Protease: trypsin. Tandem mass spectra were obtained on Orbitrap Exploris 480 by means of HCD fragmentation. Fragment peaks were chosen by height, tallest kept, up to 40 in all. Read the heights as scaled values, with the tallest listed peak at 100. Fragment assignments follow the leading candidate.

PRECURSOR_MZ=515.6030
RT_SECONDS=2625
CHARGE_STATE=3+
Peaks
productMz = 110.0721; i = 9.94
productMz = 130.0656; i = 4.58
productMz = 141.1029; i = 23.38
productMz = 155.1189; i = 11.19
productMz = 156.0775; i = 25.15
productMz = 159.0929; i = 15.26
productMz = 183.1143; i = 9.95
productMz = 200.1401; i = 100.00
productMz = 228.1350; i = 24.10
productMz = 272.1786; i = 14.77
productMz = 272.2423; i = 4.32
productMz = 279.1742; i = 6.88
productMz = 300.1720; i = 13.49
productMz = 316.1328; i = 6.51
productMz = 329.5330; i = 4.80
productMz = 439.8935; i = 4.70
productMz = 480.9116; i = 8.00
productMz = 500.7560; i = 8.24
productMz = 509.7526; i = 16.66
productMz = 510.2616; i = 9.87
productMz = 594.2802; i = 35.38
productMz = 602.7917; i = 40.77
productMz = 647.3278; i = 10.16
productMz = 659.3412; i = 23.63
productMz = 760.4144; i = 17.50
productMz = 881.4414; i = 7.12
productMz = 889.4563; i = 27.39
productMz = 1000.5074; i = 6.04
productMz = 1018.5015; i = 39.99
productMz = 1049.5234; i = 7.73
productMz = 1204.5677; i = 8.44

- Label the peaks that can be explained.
  156.0775,y1 +H
647.3278,y5
760.4144,y6 +L
889.4563,y7 +E
1018.5015,y8 +E
509.7526,y8²⁺
1204.5677,y9 +W
602.7917,y9²⁺
659.3412,y10²⁺ +I
439.8935,y10³⁺
228.1350,b2 +NI
594.2802,y9-NH3²⁺
881.4414,b7-NH3
200.1401,a2
272.1786,internal-IW-CO
300.1720,internal-IW
316.1328,internal-WE
110.0721,imm(H)
159.0929,imm(W)

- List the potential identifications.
  NIIWEELSRFTH (99%)